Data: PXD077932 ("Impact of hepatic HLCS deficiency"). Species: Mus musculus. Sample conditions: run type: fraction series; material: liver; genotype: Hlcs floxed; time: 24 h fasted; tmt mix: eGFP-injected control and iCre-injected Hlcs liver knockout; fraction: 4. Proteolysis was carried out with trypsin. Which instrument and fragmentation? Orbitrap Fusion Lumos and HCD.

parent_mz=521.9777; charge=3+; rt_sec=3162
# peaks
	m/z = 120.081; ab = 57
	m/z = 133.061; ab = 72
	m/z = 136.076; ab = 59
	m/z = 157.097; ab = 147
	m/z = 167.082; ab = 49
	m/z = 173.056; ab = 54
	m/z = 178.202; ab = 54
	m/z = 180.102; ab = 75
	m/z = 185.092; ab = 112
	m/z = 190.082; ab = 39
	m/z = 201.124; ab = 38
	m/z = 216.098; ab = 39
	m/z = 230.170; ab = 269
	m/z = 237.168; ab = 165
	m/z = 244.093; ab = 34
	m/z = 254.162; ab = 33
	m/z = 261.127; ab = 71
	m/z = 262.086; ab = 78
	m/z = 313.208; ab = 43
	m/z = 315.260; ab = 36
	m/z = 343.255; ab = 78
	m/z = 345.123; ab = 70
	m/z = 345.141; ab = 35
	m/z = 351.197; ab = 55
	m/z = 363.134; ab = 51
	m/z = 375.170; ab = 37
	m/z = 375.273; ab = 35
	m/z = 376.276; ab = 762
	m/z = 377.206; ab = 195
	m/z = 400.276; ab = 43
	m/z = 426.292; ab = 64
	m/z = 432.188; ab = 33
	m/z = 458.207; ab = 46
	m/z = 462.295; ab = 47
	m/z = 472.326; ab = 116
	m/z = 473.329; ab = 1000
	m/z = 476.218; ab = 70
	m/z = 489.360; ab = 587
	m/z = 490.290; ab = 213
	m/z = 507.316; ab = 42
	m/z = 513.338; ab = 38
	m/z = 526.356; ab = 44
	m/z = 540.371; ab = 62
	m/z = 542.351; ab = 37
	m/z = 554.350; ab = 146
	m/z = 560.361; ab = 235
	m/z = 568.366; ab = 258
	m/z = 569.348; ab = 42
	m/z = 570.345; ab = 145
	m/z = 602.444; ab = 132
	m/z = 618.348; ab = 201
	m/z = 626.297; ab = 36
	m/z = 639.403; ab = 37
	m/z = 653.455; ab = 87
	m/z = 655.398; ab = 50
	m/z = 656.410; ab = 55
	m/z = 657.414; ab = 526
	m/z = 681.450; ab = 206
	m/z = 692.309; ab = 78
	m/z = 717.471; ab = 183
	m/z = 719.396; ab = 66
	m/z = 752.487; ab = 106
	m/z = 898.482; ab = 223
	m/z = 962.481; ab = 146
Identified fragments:
* 230.17 = whole tag
* 345.14 = internal-TQD
* 376.28 = y1
* 377.21 = b1
* 426.29 = b2-64
* 462.30 = a2
* 489.36 = y2
* 490.29 = b2
* 554.35 = b3-64
* 602.44 = y3
* 618.35 = b3
* 655.40 = b4-64
* 717.47 = y4
* 719.40 = b4
* 898.48 = b6-64
* 962.48 = b6
Sequence: [+229.1629]-M[+15.9949]LQTQDIIK[+229.1629]
Conf.: 99%
Elemental formula: C63[13C]8H124N14[15N]2O20S
Theoretical neutral mass: 1562.9108 Da
Share of listed intensity explained: 40%
Bonds covered: 8 of 8
Protein match: Delta(3,5)-Delta(2,4)-dienoyl-CoA isomerase, mitochondrial (Ech1, O35459)
Location: 300-308
Precursor neutral mass: 1562.911 Da
Specificity: one end was not made by the enzyme